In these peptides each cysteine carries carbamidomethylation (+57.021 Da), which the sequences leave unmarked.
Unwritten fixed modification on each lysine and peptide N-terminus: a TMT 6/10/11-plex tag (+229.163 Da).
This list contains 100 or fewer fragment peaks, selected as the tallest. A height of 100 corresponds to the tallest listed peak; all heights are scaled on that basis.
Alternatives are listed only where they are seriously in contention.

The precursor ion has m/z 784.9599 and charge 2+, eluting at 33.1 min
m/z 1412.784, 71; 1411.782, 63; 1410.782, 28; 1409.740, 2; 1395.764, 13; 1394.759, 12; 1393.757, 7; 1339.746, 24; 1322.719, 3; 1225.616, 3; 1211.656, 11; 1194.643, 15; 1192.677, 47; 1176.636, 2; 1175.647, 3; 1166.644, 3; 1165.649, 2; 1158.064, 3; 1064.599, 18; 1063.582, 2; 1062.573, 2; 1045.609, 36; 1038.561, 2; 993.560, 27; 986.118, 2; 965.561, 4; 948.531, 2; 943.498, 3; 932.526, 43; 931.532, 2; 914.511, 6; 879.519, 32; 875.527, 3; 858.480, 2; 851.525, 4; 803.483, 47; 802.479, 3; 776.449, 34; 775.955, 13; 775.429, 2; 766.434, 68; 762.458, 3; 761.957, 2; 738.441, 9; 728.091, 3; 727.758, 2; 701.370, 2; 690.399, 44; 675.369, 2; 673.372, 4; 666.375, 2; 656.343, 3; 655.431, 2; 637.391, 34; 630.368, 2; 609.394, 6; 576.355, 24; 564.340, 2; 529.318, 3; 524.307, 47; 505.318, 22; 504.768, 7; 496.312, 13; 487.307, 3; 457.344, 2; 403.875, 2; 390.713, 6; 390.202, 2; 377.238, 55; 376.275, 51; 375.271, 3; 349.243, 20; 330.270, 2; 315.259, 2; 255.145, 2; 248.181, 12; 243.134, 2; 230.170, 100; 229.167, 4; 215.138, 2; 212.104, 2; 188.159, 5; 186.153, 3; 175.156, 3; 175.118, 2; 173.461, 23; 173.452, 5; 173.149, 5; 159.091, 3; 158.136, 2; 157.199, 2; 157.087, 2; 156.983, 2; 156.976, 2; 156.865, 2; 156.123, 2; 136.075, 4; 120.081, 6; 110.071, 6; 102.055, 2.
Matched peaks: y1 at 376.28, y2 at 505.32, y3 at 576.36, y4 at 690.40, y5 at 803.48, y6 at 932.53, y7 at 1045.61, y8 at 1192.68, b1 at 377.24, b2 at 524.31, b3 at 637.39, b4 at 766.43, b5 at 879.52, b6 at 993.56, b7 at 1064.60, y2-H2O at 487.31, y4-NH3 at 673.37, y6-H2O at 914.51, a1 at 349.24, a2 at 496.31, a3 at 609.39, a4 at 738.44, a5 at 851.53, a6 at 965.56, precursor-H2O++ at 775.96, precursor-NH3++ at 776.45, internal-LE-CO at 215.14, internal-LE at 243.13, internal-FLE at 390.20, imm. E at 102.06, imm. F at 120.08, whole tag at 230.17
Call: FFLELNAEK
Estimated probability: 0.99
Modifications: only the fixed ones | Formula: C69[13C]8H119N13[15N]2O19 | Calculated monoisotopic mass: 1567.9016 Da | Precursor error: +2.3 ppm | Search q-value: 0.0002 | Source protein: Nuclear pore membrane glycoprotein 210-like (NUP210L, Q5VU65) | Location: 689-697 | Organism: Homo sapiens

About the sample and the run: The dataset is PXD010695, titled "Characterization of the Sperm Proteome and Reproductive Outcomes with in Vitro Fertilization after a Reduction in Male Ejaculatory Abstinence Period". Material from Homo sapiens was analysed. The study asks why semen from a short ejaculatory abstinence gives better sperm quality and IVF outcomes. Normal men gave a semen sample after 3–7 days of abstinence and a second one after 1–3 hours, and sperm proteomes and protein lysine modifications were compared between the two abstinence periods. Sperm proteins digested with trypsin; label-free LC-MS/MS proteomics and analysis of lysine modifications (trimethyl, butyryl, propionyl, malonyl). The proteins had been digested by trypsin. Fragmentation: HCD; instrument: Orbitrap Fusion.